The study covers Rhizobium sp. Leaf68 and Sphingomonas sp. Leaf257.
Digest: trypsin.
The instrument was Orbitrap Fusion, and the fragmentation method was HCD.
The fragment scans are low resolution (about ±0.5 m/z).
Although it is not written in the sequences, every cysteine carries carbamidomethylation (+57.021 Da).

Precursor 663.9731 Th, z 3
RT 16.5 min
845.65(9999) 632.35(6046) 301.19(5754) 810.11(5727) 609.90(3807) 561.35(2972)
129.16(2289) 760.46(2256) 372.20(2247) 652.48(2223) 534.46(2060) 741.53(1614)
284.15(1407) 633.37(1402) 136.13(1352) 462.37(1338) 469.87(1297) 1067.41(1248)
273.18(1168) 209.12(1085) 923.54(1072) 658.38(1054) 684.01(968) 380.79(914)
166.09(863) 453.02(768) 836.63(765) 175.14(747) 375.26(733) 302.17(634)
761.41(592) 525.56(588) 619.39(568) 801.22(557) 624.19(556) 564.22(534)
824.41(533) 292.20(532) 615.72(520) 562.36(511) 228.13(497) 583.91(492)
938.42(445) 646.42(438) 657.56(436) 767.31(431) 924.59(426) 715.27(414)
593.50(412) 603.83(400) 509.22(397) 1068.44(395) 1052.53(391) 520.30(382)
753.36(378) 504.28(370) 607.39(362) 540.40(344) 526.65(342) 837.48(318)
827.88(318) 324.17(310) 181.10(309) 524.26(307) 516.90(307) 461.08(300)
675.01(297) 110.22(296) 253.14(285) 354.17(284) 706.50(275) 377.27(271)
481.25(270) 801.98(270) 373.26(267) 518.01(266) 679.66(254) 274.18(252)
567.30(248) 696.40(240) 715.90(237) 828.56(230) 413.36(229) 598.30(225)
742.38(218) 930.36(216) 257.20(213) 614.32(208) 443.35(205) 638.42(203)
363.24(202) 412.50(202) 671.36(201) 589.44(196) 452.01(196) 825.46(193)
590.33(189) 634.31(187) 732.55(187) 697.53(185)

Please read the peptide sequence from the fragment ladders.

Since the precursor at m/z 663.9731 has charge 3+, its neutral mass is 1988.897 Da.

y series, read from the C-terminus, beginning at water plus a proton (19.018):
y1 175.14: +156.12 = R
y3 375.26: +200.12 = maybe A + E, or L/I + S, or T + V; order not shown
y4 504.28: +129.02 = E
y5 561.35: +57.07 = G
y6 632.35: +71.00 = A
y7 760.46: +128.11 = K/Q
y8 923.54: +163.08 = Y
y9 1052.53: +128.99 = E
Beyond the last y ion, up to the whole peptide (MH+): 937.37 = an unresolved gap

b series, reading in from the N-terminus, initial value a proton (1.007):
b2 301.19: +300.18 = maybe H + Y, or N + W; order not shown
b3 372.20: +71.01 = A
b4 509.22: +137.02 = H
b5 624.19: +114.97 = D
b6 753.36: +129.17 = E
b7 824.41: +71.05 = A
b8 938.42: +114.01 = N
b9 1067.41: +128.99 = E

Reading, N- to C-terminus: {300.18}AHDEANEY(K/Q)AGE{200.12}R (unresolved stretches are given as masses).

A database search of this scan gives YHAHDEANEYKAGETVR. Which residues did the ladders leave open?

YH weighs 300.122, for the gap of 300.18.
TV weighs 200.116, for the gap of 200.12.
Whole peptide: calculated 1988.898 Da, measured 1988.897.

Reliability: very strong
Ion assignments: 136.13 is imm. Y, 175.14 is y1, 257.20 is y2-NH3, 273.18 is a2, 284.15 is b2-NH3, 301.19 is b2, 354.17 is b3-H2O, 372.20 is b3, 373.26 is b3 13C, 375.26 is y3, 380.79 is y7++, 462.37 is y8++, 469.87 is b8++, 504.28 is y4, 509.22 is b4, 534.46 is b9++, 561.35 is y5, 562.36 is y5 13C, 583.91 is y10++, 609.90 is y16+++, 614.32 is y6-H2O, 619.39 is y11++, 624.19 is b5, 632.35 is y6, 633.37 is y6 13C, 658.38 is p-H2O+++, 684.01 is y12++, 741.53 is y13++, 753.36 is b6, 760.46 is y7, 761.41 is y7 13C, 810.11 is y14++, 824.41 is b7, 825.46 is b7 13C, 845.65 is y15++, 923.54 is y8, 924.59 is y8 13C, 938.42 is b8, 1052.53 is y9, 1067.41 is b9, 1068.44 is b9 13C